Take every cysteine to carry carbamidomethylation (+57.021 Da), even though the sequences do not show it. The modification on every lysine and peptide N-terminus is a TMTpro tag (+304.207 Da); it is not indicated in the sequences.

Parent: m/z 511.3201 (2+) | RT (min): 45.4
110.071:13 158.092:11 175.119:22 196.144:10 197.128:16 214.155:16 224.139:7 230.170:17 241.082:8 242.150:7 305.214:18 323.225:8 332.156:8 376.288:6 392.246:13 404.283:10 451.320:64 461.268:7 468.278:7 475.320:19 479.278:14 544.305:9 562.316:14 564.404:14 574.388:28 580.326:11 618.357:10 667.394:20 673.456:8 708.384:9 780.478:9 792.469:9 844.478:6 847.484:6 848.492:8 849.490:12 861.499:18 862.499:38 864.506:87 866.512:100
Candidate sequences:
1. VAVVSSR | 0.99
Mods: only the fixed ones | Monoisotopic mass: 1020.6252 Da | Precursor mass error: +0.4 ppm | Matched intensity: 19% | Cleavages seen: 5 of 6 | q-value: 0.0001 | Protein: BolA-like protein 1 (Bola1, Q9D8S9) | Position in protein: 70-76 | Species: Mus musculus | Neutral mass: 1020.626 Da | Order not fixed by the main ion series: none
Interpreted peaks: y1 at 175.119 | y6 at 618.357 | b1 at 404.283 | b2 at 475.320 | b3 at 574.388 | b4 at 673.456 | y1-NH3 at 158.092 | y3-NH3 at 332.156 | a1 at 376.288 | intact tag at 305.214

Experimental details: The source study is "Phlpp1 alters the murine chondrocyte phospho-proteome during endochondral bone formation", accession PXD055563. Organism: Mus musculus. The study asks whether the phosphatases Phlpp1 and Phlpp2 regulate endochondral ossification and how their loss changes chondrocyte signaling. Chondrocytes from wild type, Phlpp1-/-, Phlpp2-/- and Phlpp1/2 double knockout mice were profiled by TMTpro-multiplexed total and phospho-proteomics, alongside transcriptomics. For digestion, trypsin was used. Acquisition instrument: Orbitrap Fusion Lumos.